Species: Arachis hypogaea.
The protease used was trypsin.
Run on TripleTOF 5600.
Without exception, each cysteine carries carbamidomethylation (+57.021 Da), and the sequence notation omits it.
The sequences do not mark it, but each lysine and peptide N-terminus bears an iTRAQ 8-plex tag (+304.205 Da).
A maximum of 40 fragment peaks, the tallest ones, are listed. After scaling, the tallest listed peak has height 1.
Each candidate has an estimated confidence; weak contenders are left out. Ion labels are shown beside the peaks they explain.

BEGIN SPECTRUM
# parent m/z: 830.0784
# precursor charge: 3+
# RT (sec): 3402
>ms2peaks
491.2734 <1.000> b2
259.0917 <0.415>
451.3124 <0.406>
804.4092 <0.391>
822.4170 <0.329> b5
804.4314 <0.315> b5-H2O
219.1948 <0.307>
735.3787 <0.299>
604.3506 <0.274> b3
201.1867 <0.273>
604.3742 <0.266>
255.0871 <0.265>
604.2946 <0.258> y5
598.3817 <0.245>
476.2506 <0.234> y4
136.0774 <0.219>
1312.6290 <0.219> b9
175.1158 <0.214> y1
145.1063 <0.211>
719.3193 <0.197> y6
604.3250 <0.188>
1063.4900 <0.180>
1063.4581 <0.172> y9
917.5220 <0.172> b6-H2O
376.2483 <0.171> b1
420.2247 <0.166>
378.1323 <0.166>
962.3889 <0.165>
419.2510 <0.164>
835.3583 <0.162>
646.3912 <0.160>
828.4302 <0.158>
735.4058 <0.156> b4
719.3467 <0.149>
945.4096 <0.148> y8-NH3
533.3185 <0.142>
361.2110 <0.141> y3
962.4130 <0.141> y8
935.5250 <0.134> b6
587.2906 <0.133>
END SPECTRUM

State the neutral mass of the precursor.
First m/z − 1.00728, then × 3: 2487.213 Da.

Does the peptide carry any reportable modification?
No, there is none to report.

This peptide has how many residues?
Residue count: 19.

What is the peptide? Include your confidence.
ADIMSIFDDLTQDDQDSVR
Certainty: 0.99

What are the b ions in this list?
b1, b2, b3, b4, b5, b6 and b9.

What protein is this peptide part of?
Serine/threonine-protein phosphatase 2A 65 kDa regulatory subunit A beta isoform (Ahy_B09g099819, A0A444XUZ9), residues 199 to 217; number of other genes with the same peptide: 2.

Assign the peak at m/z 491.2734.
m/z 491.2734, ion b2, the first 2 residues (AD), charge 1+.

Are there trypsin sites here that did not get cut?
There are none.